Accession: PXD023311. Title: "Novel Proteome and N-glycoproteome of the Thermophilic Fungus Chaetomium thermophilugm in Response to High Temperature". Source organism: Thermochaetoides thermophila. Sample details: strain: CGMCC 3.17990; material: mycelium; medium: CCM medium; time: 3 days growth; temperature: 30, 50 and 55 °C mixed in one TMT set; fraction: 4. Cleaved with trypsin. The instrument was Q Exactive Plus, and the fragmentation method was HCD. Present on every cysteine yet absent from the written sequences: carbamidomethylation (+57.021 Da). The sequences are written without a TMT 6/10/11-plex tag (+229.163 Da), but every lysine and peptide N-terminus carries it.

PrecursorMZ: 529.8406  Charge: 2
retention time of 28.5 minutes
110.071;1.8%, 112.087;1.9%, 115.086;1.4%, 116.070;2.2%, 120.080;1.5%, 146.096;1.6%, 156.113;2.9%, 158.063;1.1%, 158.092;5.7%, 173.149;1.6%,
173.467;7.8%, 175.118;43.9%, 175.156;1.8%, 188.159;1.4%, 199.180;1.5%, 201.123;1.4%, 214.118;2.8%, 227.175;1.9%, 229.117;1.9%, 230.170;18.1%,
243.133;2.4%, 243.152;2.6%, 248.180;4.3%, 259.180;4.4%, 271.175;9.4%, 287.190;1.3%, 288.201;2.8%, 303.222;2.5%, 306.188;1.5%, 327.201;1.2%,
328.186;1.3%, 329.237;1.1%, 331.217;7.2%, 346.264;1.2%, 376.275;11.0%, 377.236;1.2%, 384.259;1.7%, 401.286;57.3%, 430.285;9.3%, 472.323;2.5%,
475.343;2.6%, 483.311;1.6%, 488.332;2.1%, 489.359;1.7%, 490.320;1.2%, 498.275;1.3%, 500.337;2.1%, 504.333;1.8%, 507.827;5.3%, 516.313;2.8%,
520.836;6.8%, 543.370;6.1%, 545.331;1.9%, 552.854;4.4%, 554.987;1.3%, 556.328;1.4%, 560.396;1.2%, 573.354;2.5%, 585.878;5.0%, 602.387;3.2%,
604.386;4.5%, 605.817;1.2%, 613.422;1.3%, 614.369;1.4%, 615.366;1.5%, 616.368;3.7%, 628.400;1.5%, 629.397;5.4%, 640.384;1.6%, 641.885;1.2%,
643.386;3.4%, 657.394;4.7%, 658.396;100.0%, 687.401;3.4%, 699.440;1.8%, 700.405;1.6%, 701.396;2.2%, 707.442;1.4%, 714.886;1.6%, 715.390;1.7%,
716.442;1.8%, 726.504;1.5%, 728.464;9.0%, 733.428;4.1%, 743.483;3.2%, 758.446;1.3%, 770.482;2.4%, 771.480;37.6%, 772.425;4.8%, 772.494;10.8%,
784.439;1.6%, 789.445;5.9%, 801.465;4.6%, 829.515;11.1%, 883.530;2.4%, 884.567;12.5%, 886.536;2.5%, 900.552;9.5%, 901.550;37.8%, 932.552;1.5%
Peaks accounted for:
y1 +R	175.12
y2 +L	288.20
y3 +I	401.29
y4 +D	516.31
y5 +L	629.40
y6 +V	728.46
b1 +T	331.22
b2 +V	430.29
b3 +L	543.37
b4 +D	658.40
b5 +I	771.48
b6 +L	884.57
y1-NH3	158.09
y2-NH3	271.18
y3-NH3	384.26
b4-H2O	640.38
a1	303.22
a5	743.48
prec-H2O²⁺	520.84
int IL-CO	199.18
int LD-CO	201.12
int IL	227.18
int LD	229.12
int VLD	328.19
imm R-NH3	112.09
tag ion	230.17
Suggested sequence: TVLDILR
Conf.: 0.99
PTMs: only the fixed ones; Molecular formula: C45[13C]4H88N11[15N]O13; Calculated monoisotopic mass: 1057.6698 Da; Matched intensity: 59%; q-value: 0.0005; Protein match: Eukaryotic translation initiation factor 3 subunit A (TIF32, G0SHB1); Position in protein: 166-172; Measured neutral mass: 1057.667 Da; Residues whose order the peaks leave open: none